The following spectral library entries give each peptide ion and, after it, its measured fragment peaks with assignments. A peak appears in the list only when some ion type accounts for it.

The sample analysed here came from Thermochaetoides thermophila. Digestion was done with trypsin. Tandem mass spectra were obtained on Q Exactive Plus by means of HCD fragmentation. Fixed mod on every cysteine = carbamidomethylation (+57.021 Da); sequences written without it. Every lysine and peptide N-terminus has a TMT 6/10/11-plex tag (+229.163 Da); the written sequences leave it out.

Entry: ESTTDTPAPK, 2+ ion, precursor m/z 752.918
-----
230.170 , 30 cleaved tag
331.217 , 8 a1
359.212 , 21 b1
376.275 , 7 y1
446.244 , 8 b2
473.327 , 98 y2
544.365 , 7 y3
547.292 , 10 b3
641.417 , 48 y4
648.341 , 9 b4
742.466 , 59 y5
743.908 , 35 prec-H2O 2+
763.365 , 100 b5
836.419 , 6 a6
846.402 , 6 b6-H2O
857.493 , 7 y6
864.414 , 39 b6
958.541 , 8 y7
961.467 , 5 b7
1004.507 , 11 a8
1032.503 , 37 b8
1059.585 , 7 y8
1146.620 , 14 y9
-----
Conf.: very high, 99%

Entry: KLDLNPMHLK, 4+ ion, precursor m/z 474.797
-----
110.071 , 21 immonium H
223.155 , 2 internal-HL-CO
230.170 , 14 cleaved tag
251.149 , 2 internal-HL
313.712 , 11 y3 2+
376.275 , 27 y1
408.272 , 23 b3 2+
427.758 , 2 y5 2+
464.814 , 18 b4 2+
489.358 , 37 y2
521.835 , 100 b5 2+
570.361 , 19 b6 2+
626.417 , 27 y3
635.882 , 15 b7 2+
757.458 , 2 y4
1042.664 , 3 b5
-----
Conf.: very high, 99%

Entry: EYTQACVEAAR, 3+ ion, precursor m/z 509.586
-----
133.043 , 33 immonium C(cam)
136.075 , 14 immonium Y
158.092 , 13 y1-NH3
175.118 , 59 y1
230.170 , 32 cleaved tag
317.192 , 41 y3
359.212 , 35 b1
446.234 , 95 y4
522.274 , 67 b2
545.303 , 96 y5
605.312 , 60 b3-H2O
623.322 , 68 b3
705.333 , 100 y6
723.387 , 12 a4
733.369 , 11 b4-H2O
751.381 , 77 b4
776.370 , 73 y7
805.392 , 12 b5-NH3
822.418 , 41 b5
982.448 , 11 b6
-----
Conf.: very high, 99%

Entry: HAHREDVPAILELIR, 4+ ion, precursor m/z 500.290
-----
175.119 , 12 y1
199.180 , 3 internal-IL-CO
215.139 , 5 internal-LE-CO
227.175 , 2 internal-IL
230.170 , 2 cleaved tag
243.133 , 6 internal-LE
271.176 , 4 y2-NH3
288.202 , 6 y2
325.836 , 8 b6 3+
356.217 , 3 internal-ILE
358.858 , 2 b7 3+
367.229 , 2 b1
391.209 , 2 b8 3+
401.286 , 20 y3
479.245 , 2 b6-H2O 2+
479.738 , 3 b6-NH3 2+
488.250 , 45 b6 2+
512.318 , 5 y4-H2O
529.275 , 3 b7-NH3 2+
530.328 , 47 y4
537.784 , 41 b7 2+
586.311 , 24 b8 2+
621.829 , 100 b9 2+
643.412 , 48 y5
678.371 , 27 b10 2+
734.913 , 2 b11 2+
735.416 , 2 b11 2+ 13C
756.497 , 9 y6
827.534 , 4 y7
975.493 , 2 b6
1074.562 , 2 b7
1242.653 , 3 b9
-----
Conf.: very high, 99%

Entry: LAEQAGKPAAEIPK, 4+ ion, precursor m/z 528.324
-----
169.097 , 5 internal-PA
230.170 , 12 cleaved tag
237.167 , 30 y2 2+
240.134 , 6 internal-PAA
343.253 , 3 b1
369.176 , 9 internal-PAAE
376.275 , 20 y1
414.290 , 6 b2
415.287 , 4 internal-GK
473.327 , 100 y2
486.323 , 3 internal-AGK
543.333 , 11 b3
570.346 , 4 b7-NH3 2+
578.857 , 62 b7 2+
583.375 , 2 internal-AGKP
586.411 , 3 y3
662.902 , 9 b9 2+
671.392 , 9 b4
684.931 , 4 y9 2+
698.421 , 15 b10 2+
742.430 , 3 b5
762.942 , 80 b11 2+
819.485 , 7 b12 2+
-----
Conf.: very high, 99%

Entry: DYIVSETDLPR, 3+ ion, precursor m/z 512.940
-----
102.055 , 5 immonium E
175.119 , 9 y1
189.086 , 6 internal-SE-CO
217.081 , 9 internal-SE
230.170 , 12 cleaved tag
255.145 , 13 y2-NH3
272.171 , 15 y2
345.196 , 12 b1
385.255 , 30 y3
480.265 , 11 a2
500.282 , 18 y4
508.259 , 76 b2
593.351 , 16 a3
601.329 , 38 y5
621.343 , 100 b3
712.362 , 6 y6-H2O
720.412 , 25 b4
730.372 , 16 y6
789.433 , 11 b5-H2O
799.394 , 12 y7-H2O
807.445 , 6 b5
817.404 , 60 y7
916.470 , 7 y8
-----
Conf.: very high, 99%